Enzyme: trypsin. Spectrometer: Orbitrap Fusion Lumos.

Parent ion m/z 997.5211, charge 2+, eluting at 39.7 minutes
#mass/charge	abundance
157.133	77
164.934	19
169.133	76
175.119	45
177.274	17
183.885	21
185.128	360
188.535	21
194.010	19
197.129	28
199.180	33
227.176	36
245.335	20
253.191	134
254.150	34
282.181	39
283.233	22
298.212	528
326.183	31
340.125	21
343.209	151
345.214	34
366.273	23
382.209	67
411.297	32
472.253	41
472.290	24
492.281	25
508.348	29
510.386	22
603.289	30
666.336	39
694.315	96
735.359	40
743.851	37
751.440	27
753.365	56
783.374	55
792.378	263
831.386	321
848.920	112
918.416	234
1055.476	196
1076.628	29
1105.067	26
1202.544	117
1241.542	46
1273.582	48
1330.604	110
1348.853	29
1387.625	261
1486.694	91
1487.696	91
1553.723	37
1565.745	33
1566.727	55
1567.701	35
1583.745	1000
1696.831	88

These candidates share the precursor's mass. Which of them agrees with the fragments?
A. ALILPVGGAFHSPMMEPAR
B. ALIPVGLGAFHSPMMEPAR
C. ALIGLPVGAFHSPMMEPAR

The answer is A, ALILPVGGAFHSPMMEPAR.

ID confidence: almost certain, 99%
Peaks accounted for: 157.133 = a2+; 169.133 = internal PV-CO; 175.119 = y1+; 185.128 = b2+; 197.129 = internal PV; 199.180 = internal LI-CO; 227.176 = internal LI; 254.150 = internal PVG; 298.212 = b3+; 326.183 = y3-NH3+; 343.209 = y3+; 382.209 = internal PVGGA; 411.297 = b4+; 472.253 = y4+; 508.348 = b5+; 603.289 = y5+; 694.315 = y13++; 743.851 = y14++; 783.374 = y15-H2O++; 792.378 = y15++; 831.386 = y7+; 848.920 = y16++; 918.416 = y8+; 1055.476 = y9+; 1076.628 = b11+; 1202.544 = y10+; 1273.582 = y11+; 1330.604 = y12+; 1387.625 = y13+; 1486.694 = y14+; 1487.696 = y14+ isotope; 1565.745 = y15-H2O+; 1566.727 = y15-NH3+; 1583.745 = y15+; 1696.831 = y16+